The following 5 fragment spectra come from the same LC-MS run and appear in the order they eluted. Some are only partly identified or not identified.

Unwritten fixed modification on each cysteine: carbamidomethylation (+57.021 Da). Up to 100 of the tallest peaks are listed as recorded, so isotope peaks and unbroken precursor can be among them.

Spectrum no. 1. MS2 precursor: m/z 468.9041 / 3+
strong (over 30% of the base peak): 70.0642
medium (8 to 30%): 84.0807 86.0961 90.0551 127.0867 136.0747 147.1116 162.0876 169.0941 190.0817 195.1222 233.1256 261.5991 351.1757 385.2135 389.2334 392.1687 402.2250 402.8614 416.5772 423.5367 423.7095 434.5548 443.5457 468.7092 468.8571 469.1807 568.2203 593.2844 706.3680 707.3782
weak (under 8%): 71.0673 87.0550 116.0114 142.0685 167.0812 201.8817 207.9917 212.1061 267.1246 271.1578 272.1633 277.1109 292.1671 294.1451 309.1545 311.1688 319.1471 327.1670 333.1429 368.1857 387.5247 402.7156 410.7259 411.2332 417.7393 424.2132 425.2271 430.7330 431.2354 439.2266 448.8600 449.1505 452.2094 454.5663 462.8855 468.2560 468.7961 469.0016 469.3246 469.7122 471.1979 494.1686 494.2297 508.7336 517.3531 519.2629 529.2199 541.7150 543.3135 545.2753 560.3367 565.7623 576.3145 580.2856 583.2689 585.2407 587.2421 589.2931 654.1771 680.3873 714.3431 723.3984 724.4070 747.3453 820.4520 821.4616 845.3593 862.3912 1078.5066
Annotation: 147.1116: y1 +K, 389.2334: y3 +LE, 195.1222: y3 2+, 560.3367: y4 +K[Carbamyl], 723.3984: y5 +Y, 820.4520: y6 +P, 410.7259: y6 2+, 519.2629: y8 2+ +CG, 212.1061: b2 +NP, 311.1688: b3 +V, 368.1857: b4 +G, 585.2407: b6 +CG, 845.3593: b8 +PY, 508.7336: b9 2+ +K[Carbamyl], 543.3135: y4-NH3, 272.1633: y4-NH3 2+, 706.3680: y5-NH3, 402.2250: y6-NH3 2+, 430.7330: y7-NH3 2+, 294.1451: b3-NH3, 568.2203: b6-NH3, 87.0550: a1, 471.1979: int(PVGCG), 70.0642: imm(P), 84.0807: imm(K-NH3), 86.0961: imm(L/I), 136.0747: imm(Y), 71.0673: imm(P) isotope, 431.2354: y7-NH3 2+ isotope, 821.4616: y6 isotope
Match: NPVGCGPYK[Carbamyl]LEK
Assignment confidence: 90%
Modified residues: carbamylation on K9; Precursor error: +2.7 ppm; Protein match: ABC transporter substrate-binding protein (dppA, I3R0P6); Observed mass: 1403.690 Da

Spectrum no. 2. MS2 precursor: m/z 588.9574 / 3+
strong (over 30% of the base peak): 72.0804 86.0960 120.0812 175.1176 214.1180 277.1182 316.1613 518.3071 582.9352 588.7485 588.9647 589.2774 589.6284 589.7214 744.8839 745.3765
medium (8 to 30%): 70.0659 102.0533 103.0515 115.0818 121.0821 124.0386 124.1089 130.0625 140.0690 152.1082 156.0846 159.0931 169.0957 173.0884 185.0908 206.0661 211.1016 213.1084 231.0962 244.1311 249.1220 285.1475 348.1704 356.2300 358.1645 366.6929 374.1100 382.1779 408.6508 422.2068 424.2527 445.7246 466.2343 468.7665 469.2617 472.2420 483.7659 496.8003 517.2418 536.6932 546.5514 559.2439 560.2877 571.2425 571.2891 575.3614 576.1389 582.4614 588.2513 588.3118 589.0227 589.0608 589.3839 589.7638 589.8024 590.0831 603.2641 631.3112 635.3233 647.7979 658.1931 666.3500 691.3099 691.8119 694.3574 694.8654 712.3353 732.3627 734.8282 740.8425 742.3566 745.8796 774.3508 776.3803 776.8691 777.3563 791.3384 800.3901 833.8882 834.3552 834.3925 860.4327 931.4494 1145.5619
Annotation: 175.1176: y1 +R, 631.3112: y5, 316.1613: y5 2+, 732.3627: y6 +T, 366.6929: y6 2+, 691.3099: y12 2+, 740.8425: y13 2+ +V, 776.3803: y14 2+ +A, 214.1180: b2 +VN, 517.2418: y4-NH3, 582.9352: parent-H2O 3+, 70.0659: imm(P), 72.0804: imm(V), 86.0960: imm(L/I), 691.8119: y12 2+ isotope
Match: VNAVCPGAIETPMIDR and a sodium ion in place of a proton (+21.982 Da), position not fixed by the fragments
Assignment confidence: 25%
Observed mass: 1763.850 Da

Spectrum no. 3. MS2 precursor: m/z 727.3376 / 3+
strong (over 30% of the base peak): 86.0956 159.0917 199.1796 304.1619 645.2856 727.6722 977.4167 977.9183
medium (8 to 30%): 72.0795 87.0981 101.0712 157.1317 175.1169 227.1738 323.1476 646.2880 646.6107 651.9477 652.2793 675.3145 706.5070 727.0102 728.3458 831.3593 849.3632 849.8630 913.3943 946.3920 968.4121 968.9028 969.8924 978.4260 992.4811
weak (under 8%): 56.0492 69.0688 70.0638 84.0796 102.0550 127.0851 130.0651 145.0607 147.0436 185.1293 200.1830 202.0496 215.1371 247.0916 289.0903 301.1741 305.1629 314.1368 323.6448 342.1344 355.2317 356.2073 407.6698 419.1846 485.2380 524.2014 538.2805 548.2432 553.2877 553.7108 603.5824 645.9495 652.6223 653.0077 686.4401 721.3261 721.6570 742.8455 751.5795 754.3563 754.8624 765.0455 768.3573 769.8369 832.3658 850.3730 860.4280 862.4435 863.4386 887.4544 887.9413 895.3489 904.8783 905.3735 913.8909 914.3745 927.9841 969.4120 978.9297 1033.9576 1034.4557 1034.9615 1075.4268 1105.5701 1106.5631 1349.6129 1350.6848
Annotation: 175.1169: y1 +R, 304.1619: y2 +E, 419.1846: y3 +D, 645.2856: y5 +PE, 323.1476: y5 2+, 831.3593: y6 +W, 946.3920: y7 +D, 1075.4268: y8 +E, 849.3632: y13 2+, 913.3943: y14 2+ +Q, 977.4167: y15 2+ +Q, 651.9477: y15 3+, 1033.9576: y16 2+ +I, 227.1738: b2 +II, 355.2317: b3 +Q, 992.4811: b8, 1105.5701: b9 +L, 1349.6129: b11 +ED, 314.1368: y5-H2O 2+, 407.6698: y6-NH3 2+, 904.8783: y14-NH3 2+, 968.4121: y15-H2O 2+, 968.9028: y15-NH3 2+, 199.1796: a2, 721.3261: parent-H2O 3+, 70.0638: imm(P), 72.0795: imm(V), 86.0956: imm(L/I), 101.0712: imm(Q), 102.0550: imm(E), 159.0917: imm(W), 87.0981: imm(L/I) isotope, 200.1830: a2 isotope, 305.1629: y2 isotope, 646.2880: y5 isotope, 652.2793: y15 3+ isotope, 721.6570: parent-H2O 3+ isotope, 832.3658: y6 isotope, 849.8630: y13 2+ isotope, 905.3735: y14-NH3 2+ isotope, 913.8909: y14 2+ isotope, 969.4120: y15-NH3 2+ isotope, 977.9183: y15 2+ isotope, 978.4260: y15 2+ 2nd isotope, 978.9297: y15 2+ 3rd isotope, 1034.4557: y16 2+ isotope, 1034.9615: y16 2+ 2nd isotope
Match: IIQQCVDLLEDWPEDER and a sodium ion in place of a proton (+21.982 Da), position not fixed by the fragments
Assignment confidence: 90%
Protein match: NADH dehydrogenase, subunit CD (Ubiquinone) (nuoCD, I3R386); Observed mass: 2178.991 Da

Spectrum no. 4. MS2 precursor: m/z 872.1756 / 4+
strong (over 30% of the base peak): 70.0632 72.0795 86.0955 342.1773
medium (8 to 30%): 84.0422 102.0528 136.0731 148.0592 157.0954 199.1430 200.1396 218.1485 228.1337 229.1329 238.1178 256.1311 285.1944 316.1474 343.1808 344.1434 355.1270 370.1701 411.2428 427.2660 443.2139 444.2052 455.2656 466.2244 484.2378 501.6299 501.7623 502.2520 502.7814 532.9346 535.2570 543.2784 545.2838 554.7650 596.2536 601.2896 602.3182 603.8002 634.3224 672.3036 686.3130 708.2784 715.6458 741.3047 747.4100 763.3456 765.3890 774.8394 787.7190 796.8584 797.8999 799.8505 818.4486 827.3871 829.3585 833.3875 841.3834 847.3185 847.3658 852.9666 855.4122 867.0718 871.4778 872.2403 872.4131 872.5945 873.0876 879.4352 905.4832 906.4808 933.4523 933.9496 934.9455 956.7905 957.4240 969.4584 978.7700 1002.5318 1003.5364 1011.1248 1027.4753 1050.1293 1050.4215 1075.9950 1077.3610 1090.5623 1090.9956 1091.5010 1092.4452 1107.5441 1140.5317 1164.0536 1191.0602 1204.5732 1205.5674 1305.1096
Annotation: 218.1485: y2 +AK, 535.2570: y5 +DAM, 634.3224: y6 +V, 747.4100: y7 +L, 818.4486: y8 +A, 905.4832: y9 +S, 1002.5318: y10 +P, 501.7623: y10 2+, 545.2838: y11 2+ +S, 797.8999: y16 2+, 855.4122: y17 2+ +D, 933.4523: y19 2+ +GV, 1090.9956: y22 2+ +EDA, 1140.5317: y23 2+ +V, 228.1337: b2 +LN, 342.1773: b3 +N, 455.2656: b4 +L, 602.3182: b5 +F, 765.3890: b6 +Y, 879.4352: b7 +N, 1107.5441: b9 +VE, 200.1396: a2, 427.2660: a4, 157.0954: int(GV), 199.1430: int(VV), 238.1178: int(PAS-H2O), 256.1311: int(PAS), 344.1434: int(VED), 443.2139: int(VVED), 70.0632: imm(P), 72.0795: imm(V), 86.0955: imm(L/I), 136.0731: imm(Y), 343.1808: b3 isotope, 933.9496: y19 2+ isotope, 1003.5364: y10 isotope, 1091.5010: y22 2+ isotope
Match: LNNLFYNVEVVEDAGVDPASIDSPSALVDAMAK and a sodium ion in place of a proton (+21.982 Da), position not fixed by the fragments
Assignment confidence: 90%
Protein match: Carbohydrate ABC transporter substrate-binding protein (HFX_2896, I3R8K6); Observed mass: 3484.673 Da

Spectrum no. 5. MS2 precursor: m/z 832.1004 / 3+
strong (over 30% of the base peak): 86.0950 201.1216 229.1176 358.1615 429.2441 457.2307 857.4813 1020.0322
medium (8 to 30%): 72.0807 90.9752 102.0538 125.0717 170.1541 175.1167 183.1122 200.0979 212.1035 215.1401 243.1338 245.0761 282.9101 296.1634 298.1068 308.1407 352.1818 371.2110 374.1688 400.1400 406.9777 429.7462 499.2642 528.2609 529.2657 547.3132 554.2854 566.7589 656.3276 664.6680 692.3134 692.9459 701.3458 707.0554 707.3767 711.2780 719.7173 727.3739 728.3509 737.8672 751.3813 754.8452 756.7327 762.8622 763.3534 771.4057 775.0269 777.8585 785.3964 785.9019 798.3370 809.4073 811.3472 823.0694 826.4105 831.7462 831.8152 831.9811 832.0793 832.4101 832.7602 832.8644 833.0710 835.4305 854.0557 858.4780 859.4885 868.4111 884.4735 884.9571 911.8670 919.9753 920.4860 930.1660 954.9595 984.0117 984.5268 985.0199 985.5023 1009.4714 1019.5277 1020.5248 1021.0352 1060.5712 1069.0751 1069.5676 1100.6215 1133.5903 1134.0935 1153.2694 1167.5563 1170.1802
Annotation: 175.1167: y1 +R, 547.3132: y5, 857.4813: y8 +PNV, 429.2441: y8 2+, 785.3964: y14 2+, 884.4735: y16 2+ +VV, 919.9753: y17 2+ +A, 984.0117: y18 2+ +Q, 1019.5277: y19 2+ +A, 1069.0751: y20 2+ +V, 1133.5903: y21 2+ +E, 229.1176: b2 +DL, 358.1615: b3 +E, 457.2307: b4 +V, 528.2609: b5 +A, 656.3276: b6 +Q, 727.3739: b7 +A, 1060.5712: y20-NH3 2+, 809.4073: b8-NH3, 201.1216: a2, 826.4105: parent-NH3 3+, 212.1035: int(PN), 215.1401: int(LE-CO), 243.1338: int(LE), 72.0807: imm(V), 86.0950: imm(L/I), 102.0538: imm(E), 429.7462: y8 2+ isotope, 785.9019: y14 2+ isotope, 858.4780: y8 isotope, 859.4885: y8 2nd isotope, 1020.0322: y19 2+ isotope, 1020.5248: y19 2+ 2nd isotope, 1021.0352: y19 2+ 3rd isotope, 1069.5676: y20 2+ isotope, 1134.0935: y21 2+ isotope
Match: DLEVAQAVVGYIDELPNVTATVR with a sodium ion in place of a proton (+21.982 Da) (unlocalised)
Assignment confidence: 40%
Observed mass: 2493.279 Da

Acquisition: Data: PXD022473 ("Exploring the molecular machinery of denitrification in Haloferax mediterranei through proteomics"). Species sampled: Haloferax mediterranei ATCC 33500. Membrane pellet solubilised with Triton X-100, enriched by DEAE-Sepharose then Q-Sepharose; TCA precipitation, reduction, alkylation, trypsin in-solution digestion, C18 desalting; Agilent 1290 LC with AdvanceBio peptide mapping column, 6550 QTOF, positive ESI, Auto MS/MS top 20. Recorded for this sample: strain: R-4 (ATCC 33500); material: membrane fraction (detergent micelles); genotype: wild type; treatment: anaerobic with 50 mM nitrate (denitrifying); time: 6 days anaerobic incubation; medium: 20% salt water with 0.5% yeast extract; extract: Triton X-100 solubilised membrane proteins; method: reversed-phase peptide LC, positive ESI QTOF, Auto MS/MS. Proteolysis: trypsin. The method of fragmentation was CID.